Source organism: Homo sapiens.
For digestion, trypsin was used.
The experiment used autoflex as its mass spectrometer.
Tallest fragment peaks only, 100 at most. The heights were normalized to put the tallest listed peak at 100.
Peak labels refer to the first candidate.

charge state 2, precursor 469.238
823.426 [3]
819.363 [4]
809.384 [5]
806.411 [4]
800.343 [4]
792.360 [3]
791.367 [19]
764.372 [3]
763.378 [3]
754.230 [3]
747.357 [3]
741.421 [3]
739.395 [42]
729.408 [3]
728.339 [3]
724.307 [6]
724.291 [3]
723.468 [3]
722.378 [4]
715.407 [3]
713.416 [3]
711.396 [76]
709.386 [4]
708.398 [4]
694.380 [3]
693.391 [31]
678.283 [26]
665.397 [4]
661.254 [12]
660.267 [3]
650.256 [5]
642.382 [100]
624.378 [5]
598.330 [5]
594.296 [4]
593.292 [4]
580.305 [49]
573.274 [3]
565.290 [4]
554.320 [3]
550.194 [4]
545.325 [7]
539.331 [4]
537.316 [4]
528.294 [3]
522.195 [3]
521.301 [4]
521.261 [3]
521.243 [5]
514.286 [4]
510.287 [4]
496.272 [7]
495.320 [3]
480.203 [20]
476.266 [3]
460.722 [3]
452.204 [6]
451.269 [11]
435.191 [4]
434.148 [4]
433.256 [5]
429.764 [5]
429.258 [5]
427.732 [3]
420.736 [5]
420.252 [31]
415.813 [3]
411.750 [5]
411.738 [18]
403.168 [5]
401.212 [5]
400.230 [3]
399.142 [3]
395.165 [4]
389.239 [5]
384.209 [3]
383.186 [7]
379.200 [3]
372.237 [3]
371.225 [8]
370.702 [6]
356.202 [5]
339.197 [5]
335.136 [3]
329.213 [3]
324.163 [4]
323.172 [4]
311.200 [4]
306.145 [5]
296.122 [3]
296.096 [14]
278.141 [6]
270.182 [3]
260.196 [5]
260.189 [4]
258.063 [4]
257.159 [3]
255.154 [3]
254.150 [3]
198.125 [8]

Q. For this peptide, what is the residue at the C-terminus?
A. Lysine (K).

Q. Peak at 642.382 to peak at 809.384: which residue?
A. The difference is 167.002, which corresponds to serine (S) with phosphorylation, residue mass 166.998.

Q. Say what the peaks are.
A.
y2 +IK	260.196
y3 +E	389.239
y5 +GV	545.325
y6 +P	642.382
y7 +S[Phospho]	809.384
b2 +KS[Phospho]	296.096
b6	678.283
b7 +I	791.367
y3-H2O	371.225
y5-NH3	528.294
y6-H2O	624.378
y7-H3PO4	711.396
y7-NH3	792.360
y7-H3PO4++	356.202
b2-H3PO4	198.125
b5-H3PO4	451.269
b6-H3PO4	580.305
b6-H2O	660.267
b6-NH3	661.254
b7-H3PO4	693.391
precursor-H3PO4++	420.252
precursor-NH3++	460.722
internal PGV	254.150
internal PGVEI	496.272

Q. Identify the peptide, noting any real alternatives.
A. KS[Phospho]PGVEIK (99%)

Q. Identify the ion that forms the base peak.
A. The peak at m/z 642.382 is the ion y6, which here means the last 6 residues (PGVEIK), charge 1+.

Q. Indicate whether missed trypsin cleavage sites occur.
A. Uncut after K1; total 1.

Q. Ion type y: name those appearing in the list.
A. y2, y3, y5, y6 and y7.

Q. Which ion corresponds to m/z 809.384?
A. m/z 809.384 is identified as y7, representing the last 7 residues (SPGVEIK), charge 1+.